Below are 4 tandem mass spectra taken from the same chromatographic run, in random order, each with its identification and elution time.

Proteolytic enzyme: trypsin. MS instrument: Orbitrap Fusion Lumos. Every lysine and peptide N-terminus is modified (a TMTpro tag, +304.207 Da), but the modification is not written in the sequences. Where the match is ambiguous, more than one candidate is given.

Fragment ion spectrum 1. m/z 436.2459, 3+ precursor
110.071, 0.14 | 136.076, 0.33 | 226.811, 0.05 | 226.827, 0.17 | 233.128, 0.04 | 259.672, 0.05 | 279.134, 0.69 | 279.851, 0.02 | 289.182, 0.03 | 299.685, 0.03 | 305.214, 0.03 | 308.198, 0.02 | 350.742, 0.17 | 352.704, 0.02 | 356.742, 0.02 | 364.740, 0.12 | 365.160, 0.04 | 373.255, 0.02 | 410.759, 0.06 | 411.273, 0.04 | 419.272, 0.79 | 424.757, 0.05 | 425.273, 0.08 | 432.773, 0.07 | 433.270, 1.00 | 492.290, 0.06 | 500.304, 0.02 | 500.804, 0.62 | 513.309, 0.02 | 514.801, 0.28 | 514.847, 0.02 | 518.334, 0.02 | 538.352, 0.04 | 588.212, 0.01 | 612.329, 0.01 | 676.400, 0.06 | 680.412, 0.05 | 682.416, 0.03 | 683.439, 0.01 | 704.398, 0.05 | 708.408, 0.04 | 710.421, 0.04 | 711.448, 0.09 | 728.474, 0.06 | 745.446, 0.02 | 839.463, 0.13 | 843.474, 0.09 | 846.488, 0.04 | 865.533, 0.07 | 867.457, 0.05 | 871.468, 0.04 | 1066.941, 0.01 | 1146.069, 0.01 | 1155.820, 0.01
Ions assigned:
m/z 110.071: imm(H)
m/z 136.076: imm(Y)
m/z 259.672: b2 2+
m/z 279.134: y2
m/z 299.685: b3-NH3 2+
m/z 305.214: whole tag
m/z 308.198: b3 2+
m/z 364.740: b4 2+
m/z 424.757: b5-NH3 2+
m/z 433.270: b5 2+
m/z 514.801: b6 2+
m/z 518.334: b2
m/z 711.448: b4-NH3
m/z 728.474: b4
m/z 865.533: b5
Plausible peptides: {"GRPLHYPY": "90%"}
Elution time: 44.2 minutes

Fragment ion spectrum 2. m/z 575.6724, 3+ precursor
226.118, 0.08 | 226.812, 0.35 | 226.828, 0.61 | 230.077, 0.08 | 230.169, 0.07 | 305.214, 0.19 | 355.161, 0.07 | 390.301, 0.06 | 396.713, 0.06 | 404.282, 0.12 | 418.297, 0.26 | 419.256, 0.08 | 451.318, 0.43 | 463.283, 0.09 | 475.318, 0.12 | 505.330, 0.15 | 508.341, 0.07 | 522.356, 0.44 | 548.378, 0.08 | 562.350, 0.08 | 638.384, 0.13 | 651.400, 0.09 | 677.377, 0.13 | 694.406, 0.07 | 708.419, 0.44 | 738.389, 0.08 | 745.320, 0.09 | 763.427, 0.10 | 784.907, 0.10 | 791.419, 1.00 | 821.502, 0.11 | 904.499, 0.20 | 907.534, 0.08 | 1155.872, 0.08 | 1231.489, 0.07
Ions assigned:
m/z 230.077: int N[+0.9840]N
m/z 305.214: whole tag
m/z 390.301: a1
m/z 418.297: b1
m/z 451.318: y1
m/z 505.330: b2
m/z 522.356: y2
m/z 562.350: b3
m/z 651.400: y3
m/z 677.377: b4
m/z 708.419: y4
m/z 763.427: a5
m/z 791.419: b5
m/z 821.502: y5
m/z 904.499: b6
Plausible peptides: {"ISGN[+0.9840]NILGEAK": "95%"}
Elution time: 67.2 minutes

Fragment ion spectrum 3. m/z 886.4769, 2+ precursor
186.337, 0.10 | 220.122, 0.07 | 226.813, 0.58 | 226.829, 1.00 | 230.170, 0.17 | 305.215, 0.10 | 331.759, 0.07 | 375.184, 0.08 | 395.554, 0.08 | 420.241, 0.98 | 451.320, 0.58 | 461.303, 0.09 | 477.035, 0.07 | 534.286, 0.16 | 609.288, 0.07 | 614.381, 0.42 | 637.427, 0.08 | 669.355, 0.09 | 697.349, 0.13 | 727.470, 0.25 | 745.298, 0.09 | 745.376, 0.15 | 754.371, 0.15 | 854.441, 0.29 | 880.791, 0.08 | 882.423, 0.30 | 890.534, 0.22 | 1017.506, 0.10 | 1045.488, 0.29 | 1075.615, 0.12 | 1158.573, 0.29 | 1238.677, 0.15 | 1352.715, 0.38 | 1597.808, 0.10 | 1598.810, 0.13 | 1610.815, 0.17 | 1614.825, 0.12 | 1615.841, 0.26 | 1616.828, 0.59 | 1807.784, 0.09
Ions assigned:
m/z 305.215: whole tag
m/z 420.241: b1
m/z 451.320: y1
m/z 534.286: b2
m/z 614.381: y2
m/z 669.355: a3
m/z 697.349: b3
m/z 727.470: y3
m/z 754.371: b4
m/z 882.423: b5
m/z 890.534: y4
m/z 1045.488: b6
m/z 1075.615: y6
m/z 1158.573: b7
m/z 1238.677: y7
m/z 1352.715: y8
Plausible peptides: {"N[+0.9840]NYGQYLYK": "98%"}
Elution time: 64.0 minutes

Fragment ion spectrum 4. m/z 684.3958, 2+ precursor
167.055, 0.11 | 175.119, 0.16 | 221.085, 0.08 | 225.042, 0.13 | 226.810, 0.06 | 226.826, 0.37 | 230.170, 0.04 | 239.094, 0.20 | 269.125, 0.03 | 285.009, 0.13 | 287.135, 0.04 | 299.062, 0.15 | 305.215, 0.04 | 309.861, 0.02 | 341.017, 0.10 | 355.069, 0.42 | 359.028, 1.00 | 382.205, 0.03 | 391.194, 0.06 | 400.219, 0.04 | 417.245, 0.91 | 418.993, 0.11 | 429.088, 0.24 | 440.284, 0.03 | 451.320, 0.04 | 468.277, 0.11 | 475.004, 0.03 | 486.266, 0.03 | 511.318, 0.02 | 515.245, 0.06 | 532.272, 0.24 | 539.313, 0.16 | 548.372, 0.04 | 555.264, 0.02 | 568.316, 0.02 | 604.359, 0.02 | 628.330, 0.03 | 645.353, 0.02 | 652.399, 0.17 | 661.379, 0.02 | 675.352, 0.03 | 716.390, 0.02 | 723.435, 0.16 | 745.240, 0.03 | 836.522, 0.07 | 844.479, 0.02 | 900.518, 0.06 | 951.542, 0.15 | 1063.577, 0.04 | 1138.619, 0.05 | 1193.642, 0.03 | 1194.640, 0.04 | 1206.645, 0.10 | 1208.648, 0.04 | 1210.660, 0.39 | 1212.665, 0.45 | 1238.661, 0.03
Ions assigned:
m/z 175.119: y1
m/z 287.135: y2-NH3
m/z 305.215: whole tag
m/z 400.219: y3-NH3
m/z 417.245: y3
m/z 440.284: a1
m/z 468.277: b1
m/z 511.318: a2
m/z 515.245: y4-NH3
m/z 532.272: y4
m/z 539.313: b2
m/z 628.330: y5-NH3
m/z 645.353: y5
m/z 652.399: b3
m/z 716.390: y6
m/z 723.435: b4
m/z 836.522: b5
m/z 900.518: y8
m/z 951.542: b6
Plausible peptides: {"YAIALN[+0.9840]LER": "99%"}
Elution time: 71.4 minutes